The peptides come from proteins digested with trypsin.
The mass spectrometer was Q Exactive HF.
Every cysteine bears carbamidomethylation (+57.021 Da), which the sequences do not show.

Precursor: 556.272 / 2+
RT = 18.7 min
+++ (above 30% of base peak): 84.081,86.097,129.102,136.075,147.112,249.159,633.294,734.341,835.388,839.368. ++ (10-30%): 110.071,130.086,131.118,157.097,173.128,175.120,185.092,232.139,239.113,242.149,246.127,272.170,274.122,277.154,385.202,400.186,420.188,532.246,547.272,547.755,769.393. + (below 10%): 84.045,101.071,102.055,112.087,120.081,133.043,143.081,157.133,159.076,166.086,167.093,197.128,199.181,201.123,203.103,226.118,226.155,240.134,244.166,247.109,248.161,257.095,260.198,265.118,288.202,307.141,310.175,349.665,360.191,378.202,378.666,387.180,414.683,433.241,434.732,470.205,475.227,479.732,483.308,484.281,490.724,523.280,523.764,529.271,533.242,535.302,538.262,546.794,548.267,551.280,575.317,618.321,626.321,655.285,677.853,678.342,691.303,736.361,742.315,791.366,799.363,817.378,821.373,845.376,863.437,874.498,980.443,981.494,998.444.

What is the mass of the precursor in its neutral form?
1110.529 Da, found by subtracting 1.00728 from the m/z and multiplying the difference by 2.

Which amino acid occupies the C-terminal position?
Arginine, written R.

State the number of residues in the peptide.
Length: 10 residues.

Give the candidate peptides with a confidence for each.
#1 LYTTTGNEGR, 0.99

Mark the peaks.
[(175.120, "y1"), (232.139, "y2"), (475.227, "y4"), (532.246, "y5"), (633.294, "y6"), (734.341, "y7"), (835.388, "y8"), (998.444, "y9"), (277.154, "b2"), (378.202, "b3"), (817.378, "y8-H2O"), (980.443, "y9-H2O"), (490.724, "y9-H2O²⁺"), (360.191, "b3-H2O"), (249.159, "a2"), (547.755, "prec-NH3²⁺"), (159.076, "int TG"), (185.092, "int TT-H2O"), (203.103, "int TT"), (247.109, "int YT-H2O"), (265.118, "int YT"), (84.045, "Imm-E-H2O"), (86.097, "Imm-L/I"), (102.055, "Imm-E"), (112.087, "Imm-R-NH3"), (136.075, "Imm-Y")]

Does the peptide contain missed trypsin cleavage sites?
No, none.